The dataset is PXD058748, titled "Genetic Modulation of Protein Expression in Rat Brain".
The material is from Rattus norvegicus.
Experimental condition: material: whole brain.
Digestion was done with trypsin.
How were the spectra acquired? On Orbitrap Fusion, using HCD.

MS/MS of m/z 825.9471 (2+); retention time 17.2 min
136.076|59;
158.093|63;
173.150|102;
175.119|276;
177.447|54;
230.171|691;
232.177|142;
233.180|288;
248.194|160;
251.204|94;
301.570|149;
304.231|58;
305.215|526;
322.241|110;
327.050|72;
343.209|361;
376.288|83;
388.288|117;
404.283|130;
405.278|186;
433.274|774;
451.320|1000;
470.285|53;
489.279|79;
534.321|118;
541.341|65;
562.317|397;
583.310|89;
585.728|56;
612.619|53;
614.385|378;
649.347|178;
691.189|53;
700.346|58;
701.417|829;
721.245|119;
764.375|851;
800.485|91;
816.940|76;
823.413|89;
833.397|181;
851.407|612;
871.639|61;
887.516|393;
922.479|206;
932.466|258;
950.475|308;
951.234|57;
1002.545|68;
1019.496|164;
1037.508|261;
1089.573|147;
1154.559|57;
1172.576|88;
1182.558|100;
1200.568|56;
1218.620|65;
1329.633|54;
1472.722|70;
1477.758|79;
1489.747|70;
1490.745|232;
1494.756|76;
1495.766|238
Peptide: [+304.2071]-QESDSVSYK[+304.2071]
Conf.: very high, 99%
Chemical formula: C59[13C]14H117N13[15N]4O25
Bond coverage: 8 of 8
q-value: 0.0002
Protein match: Testis expressed 2 (Tex2, G3V9L1)
Species: Rattus norvegicus
Measured neutral mass: 1649.880 Da
Annotated peaks: Imm-Y 136.076, whole tag 305.215, a1+ 405.278, b1+ 433.274, y1+ 451.320, a2+ 534.321, b2+ 562.317, y2+ 614.385, b3+ 649.347, y3+ 701.417, b4+ 764.375, y4+ 800.485, precursor-H2O++ 816.940, a5+ 823.413, b5-H2O+ 833.397, b5+ 851.407, y5+ 887.516, a6+ 922.479, b6-H2O+ 932.466, b6+ 950.475, y6+ 1002.545, b7-H2O+ 1019.496, b7+ 1037.508, y7+ 1089.573, a8+ 1172.576, b8-H2O+ 1182.558, b8+ 1200.568, y8+ 1218.620